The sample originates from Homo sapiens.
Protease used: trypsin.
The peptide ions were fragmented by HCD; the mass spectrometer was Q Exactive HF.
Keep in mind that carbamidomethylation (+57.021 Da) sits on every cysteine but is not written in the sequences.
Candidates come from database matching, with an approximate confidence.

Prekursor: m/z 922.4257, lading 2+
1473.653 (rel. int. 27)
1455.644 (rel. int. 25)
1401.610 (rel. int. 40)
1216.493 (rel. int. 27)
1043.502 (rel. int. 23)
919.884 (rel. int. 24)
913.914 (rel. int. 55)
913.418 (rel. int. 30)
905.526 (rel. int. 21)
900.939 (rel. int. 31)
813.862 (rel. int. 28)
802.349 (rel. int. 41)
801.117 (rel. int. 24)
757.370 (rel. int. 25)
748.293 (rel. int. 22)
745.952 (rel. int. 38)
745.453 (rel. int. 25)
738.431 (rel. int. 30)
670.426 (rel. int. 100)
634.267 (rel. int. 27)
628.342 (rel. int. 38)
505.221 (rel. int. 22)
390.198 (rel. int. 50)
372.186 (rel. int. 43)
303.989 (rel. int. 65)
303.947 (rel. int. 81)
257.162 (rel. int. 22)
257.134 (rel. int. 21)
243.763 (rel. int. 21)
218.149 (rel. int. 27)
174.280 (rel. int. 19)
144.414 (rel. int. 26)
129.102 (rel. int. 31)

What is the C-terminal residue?
The residue is lysine (K).

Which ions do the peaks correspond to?
y1-H2O 129.102, y2 218.149, b3 257.162, b4 372.186, y4 390.198, y5 505.221, b7 628.342, y6 634.267, b8 757.370, y8 802.349, b17^2 813.862, prec-H2O^2 913.418, prec-NH3^2 913.914, y12 1216.493, y14 1401.610, y15-NH3 1455.644

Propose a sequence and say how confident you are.
  GKADAGKEGNNPAEN[+0.9840]GDAK - 0.99

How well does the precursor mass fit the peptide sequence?
The calculated m/z comes out at 922.4245, for an error of +1.3 ppm.

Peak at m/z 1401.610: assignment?
That peak, m/z 1401.610, is y14: the last 14 residues (GKEGNNPAENGDAK), charge 1+.

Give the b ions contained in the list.
b3, b4, b7, b8 and b17.